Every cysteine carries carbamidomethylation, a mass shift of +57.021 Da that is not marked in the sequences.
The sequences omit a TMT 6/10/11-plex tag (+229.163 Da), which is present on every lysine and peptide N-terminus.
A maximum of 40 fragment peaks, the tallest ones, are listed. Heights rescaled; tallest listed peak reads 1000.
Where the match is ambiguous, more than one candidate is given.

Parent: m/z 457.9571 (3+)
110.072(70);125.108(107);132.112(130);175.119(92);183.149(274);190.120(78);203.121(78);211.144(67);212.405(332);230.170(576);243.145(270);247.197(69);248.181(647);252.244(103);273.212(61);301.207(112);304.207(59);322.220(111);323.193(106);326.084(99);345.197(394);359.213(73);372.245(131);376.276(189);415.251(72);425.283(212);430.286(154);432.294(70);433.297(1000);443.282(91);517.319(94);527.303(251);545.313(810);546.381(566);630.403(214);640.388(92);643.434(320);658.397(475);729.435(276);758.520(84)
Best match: DLSLAPLGK
Estimated confidence: 0.99
Intensity explained: 65%
Bonds covered: 7 of 8
Measured neutral mass: 1370.849 Da
Marked peaks:
* 376.276 = y1+
* 433.297 = y2+
* 546.381 = y3+
* 643.434 = y4+
* 322.220 = y4++
* 345.197 = b1+
* 545.313 = b3+
* 658.397 = b4+
* 729.435 = b5+
* 527.303 = b3-H2O+
* 640.388 = b4-H2O+
* 430.286 = a2+
* 517.319 = a3+
* 630.403 = a4+
* 183.149 = internal PL-CO
* 211.144 = internal PL
* 230.170 = cleaved tag

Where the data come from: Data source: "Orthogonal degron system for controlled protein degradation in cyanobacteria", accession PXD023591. Species sampled: Synechococcus elongatus PCC 7942 = FACHB-805. The sample: strain: PCC 7942; method: TMT labelling, nanoLC-MS/MS Q Exactive HF-X, HCD DDA; mixed conditions: uninduced, 2 h induced, 4 h induced degron system (3 replicates each). Digest: trypsin.